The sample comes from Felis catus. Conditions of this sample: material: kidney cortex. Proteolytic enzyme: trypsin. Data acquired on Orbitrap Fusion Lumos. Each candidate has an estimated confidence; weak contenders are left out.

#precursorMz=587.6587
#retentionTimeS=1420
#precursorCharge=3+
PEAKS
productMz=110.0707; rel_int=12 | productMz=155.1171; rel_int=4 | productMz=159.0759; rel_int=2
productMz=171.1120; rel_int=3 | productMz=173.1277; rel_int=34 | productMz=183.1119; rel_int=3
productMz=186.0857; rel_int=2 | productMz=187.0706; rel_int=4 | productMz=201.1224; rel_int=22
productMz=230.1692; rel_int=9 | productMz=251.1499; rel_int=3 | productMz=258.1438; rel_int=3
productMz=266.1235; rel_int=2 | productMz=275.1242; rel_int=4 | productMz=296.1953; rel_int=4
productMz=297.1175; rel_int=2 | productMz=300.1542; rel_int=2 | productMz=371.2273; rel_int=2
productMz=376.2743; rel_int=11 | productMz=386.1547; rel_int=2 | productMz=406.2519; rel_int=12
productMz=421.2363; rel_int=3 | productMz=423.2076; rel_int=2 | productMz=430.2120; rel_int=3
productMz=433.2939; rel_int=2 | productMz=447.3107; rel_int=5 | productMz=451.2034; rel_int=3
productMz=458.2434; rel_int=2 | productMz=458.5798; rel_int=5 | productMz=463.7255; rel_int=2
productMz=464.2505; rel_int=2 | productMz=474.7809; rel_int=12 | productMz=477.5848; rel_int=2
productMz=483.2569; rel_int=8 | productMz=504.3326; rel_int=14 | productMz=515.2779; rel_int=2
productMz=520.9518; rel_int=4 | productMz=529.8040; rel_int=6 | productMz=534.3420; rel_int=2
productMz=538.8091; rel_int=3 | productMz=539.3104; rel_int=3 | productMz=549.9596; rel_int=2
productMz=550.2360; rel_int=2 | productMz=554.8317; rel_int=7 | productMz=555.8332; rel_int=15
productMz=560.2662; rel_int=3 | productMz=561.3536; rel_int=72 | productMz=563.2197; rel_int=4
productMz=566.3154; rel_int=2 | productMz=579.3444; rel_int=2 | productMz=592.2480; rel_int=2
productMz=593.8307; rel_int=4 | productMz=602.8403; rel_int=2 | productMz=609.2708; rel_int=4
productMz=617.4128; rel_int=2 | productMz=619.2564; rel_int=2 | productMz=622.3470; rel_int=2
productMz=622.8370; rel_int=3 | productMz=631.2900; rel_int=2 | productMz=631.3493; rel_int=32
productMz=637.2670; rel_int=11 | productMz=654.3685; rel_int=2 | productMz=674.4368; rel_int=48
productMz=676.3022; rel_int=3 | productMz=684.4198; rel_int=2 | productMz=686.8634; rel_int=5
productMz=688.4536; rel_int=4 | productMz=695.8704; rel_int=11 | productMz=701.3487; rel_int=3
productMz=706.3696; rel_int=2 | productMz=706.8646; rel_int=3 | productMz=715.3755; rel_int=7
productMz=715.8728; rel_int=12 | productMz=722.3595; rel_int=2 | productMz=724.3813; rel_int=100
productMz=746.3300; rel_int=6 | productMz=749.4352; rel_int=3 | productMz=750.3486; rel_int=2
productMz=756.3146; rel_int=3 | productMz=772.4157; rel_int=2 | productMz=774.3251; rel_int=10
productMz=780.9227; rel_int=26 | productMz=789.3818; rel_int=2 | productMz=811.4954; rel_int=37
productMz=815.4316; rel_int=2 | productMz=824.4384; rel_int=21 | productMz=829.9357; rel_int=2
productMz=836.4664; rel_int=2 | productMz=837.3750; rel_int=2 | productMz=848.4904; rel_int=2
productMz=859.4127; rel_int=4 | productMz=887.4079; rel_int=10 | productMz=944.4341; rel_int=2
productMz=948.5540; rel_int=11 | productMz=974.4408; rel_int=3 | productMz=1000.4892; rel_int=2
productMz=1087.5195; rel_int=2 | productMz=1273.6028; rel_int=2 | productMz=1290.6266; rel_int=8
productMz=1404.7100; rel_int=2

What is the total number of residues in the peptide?
Residue count: 15.

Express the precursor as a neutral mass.
A neutral mass of 1759.954 Da follows from (m/z − 1.00728) × 3.

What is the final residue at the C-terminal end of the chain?
Lysine (K)

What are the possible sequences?
LSIGEGQQHHLGGAK(+229.16)
Confidence: 99%
Also possible: none

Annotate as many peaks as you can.
110.0707 -> immonium H, 159.0759 -> int(GE-CO), 171.1120 -> int(IG), 173.1277 -> a_2+, 183.1119 -> b_2-H2O+, 186.0857 -> int(GQ), 187.0706 -> int(GE), 201.1224 -> b_2+, 230.1692 -> whole tag, 251.1499 -> int(HL), 258.1438 -> int(SIG), 266.1235 -> int(QH), 275.1242 -> int(HH), 296.1953 -> b_3-H2O+, 300.1542 -> int(IGE), 371.2273 -> b_4+, 376.2743 -> y_1+, 406.2519 -> y_6++, 447.3107 -> y_2+, 451.2034 -> int(GQQH), 474.7809 -> y_7++, 483.2569 -> y_12+++, 504.3326 -> y_3+, 520.9518 -> y_13+++, 538.8091 -> y_8++, 539.3104 -> y_8++ isotope, 549.9596 -> y_14+++, 561.3536 -> y_4+, 602.8403 -> y_9++, 622.8370 -> y_10-NH3++, 631.3493 -> y_10++, 674.4368 -> y_5+, 686.8634 -> y_11-H2O++, 695.8704 -> y_11++, 715.3755 -> y_12-H2O++, 715.8728 -> y_12-NH3++, 724.3813 -> y_12++, 772.4157 -> y_13-NH3++, 780.9227 -> y_13++, 811.4954 -> y_6+, 815.4316 -> y_14-H2O++, 824.4384 -> y_14++, 948.5540 -> y_7+, 1087.5195 -> b_10+